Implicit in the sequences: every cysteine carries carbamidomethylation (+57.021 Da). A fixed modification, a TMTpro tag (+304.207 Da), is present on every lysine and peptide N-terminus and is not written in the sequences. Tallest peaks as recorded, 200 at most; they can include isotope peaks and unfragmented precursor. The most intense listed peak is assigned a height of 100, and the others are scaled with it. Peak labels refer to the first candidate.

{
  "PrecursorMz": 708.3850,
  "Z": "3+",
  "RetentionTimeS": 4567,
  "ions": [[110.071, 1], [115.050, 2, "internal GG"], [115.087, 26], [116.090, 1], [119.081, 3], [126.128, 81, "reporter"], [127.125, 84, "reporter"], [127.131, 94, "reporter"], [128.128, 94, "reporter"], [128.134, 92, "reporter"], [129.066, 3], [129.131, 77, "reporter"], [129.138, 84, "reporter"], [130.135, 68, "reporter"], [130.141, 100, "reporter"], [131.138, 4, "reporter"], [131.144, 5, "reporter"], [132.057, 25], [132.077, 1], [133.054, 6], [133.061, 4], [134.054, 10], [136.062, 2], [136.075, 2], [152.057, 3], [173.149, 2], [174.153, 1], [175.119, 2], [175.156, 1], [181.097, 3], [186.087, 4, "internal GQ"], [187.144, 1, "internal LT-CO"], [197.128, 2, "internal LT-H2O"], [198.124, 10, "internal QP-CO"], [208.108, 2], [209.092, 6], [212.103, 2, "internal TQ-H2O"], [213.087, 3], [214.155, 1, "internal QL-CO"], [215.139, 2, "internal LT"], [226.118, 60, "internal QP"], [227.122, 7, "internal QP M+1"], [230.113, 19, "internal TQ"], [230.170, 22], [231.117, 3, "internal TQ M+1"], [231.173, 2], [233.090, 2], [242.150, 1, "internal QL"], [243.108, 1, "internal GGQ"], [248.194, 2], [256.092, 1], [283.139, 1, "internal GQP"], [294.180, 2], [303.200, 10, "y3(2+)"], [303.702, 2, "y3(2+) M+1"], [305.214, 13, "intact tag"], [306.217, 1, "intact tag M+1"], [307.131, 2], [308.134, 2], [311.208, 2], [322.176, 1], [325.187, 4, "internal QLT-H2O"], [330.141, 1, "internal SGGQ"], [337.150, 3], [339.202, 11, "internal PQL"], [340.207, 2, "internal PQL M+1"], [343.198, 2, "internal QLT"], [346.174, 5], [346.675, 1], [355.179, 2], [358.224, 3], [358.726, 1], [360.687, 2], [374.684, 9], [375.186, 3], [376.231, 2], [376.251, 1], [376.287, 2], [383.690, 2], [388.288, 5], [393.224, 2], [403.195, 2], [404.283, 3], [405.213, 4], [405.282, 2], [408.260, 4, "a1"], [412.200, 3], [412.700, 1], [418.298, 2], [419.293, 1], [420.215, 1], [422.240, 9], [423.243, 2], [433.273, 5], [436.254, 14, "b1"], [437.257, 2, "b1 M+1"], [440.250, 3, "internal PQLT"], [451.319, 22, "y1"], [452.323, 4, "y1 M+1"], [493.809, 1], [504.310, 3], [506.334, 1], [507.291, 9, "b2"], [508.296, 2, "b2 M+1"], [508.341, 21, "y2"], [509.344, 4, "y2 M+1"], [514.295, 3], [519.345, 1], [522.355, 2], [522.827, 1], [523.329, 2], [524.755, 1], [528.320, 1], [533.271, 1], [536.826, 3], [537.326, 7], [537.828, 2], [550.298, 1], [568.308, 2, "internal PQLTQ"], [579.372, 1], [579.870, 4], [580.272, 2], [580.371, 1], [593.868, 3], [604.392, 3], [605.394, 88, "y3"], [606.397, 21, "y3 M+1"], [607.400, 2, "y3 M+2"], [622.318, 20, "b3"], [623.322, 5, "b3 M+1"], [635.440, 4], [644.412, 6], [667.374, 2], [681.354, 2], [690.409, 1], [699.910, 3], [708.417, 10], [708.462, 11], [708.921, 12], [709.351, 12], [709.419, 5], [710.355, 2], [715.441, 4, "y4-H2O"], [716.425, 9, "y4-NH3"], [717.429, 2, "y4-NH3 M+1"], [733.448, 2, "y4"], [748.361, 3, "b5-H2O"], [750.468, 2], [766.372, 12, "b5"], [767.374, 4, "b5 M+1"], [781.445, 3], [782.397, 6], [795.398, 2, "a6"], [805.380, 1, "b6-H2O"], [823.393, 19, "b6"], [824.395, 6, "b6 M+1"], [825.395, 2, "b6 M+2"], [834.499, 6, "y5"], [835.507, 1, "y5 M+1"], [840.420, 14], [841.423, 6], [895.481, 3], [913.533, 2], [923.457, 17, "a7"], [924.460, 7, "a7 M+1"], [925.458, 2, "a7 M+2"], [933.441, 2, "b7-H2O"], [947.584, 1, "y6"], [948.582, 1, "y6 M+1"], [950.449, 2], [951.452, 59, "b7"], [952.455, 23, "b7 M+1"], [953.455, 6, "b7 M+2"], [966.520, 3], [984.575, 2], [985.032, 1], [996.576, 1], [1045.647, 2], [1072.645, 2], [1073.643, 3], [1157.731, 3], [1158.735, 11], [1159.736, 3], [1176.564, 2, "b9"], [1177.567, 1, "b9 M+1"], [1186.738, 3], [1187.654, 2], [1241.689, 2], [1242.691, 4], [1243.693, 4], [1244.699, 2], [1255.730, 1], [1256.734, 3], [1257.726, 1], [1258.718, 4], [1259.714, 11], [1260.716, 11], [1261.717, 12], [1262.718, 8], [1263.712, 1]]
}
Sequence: MADSGGQPQLTQPGK (0.99)
Modified residues: only the fixed ones; Monoisotopic mass: 2122.1338 Da; Intensity explained: 74%; Precursor neutral mass: 2122.133 Da
Another precursor seems to contribute: QAYDLAK, 2+, precursor 708.92. Ions: 504.310 = b2; 522.355 = y2; 635.440 = y3; 667.374 = b3; 750.468 = y4; 782.397 = b4; 895.481 = b5; 913.533 = y5; 966.520 = b6

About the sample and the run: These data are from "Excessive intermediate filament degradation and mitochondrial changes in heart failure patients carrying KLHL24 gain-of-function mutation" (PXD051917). Biological source: Homo sapiens. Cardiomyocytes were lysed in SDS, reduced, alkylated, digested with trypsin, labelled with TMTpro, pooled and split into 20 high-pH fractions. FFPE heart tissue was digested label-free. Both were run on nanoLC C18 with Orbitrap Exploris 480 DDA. The protein sample was treated with trypsin for digestion. Recorded with HCD fragmentation (instrument: Orbitrap Exploris 480).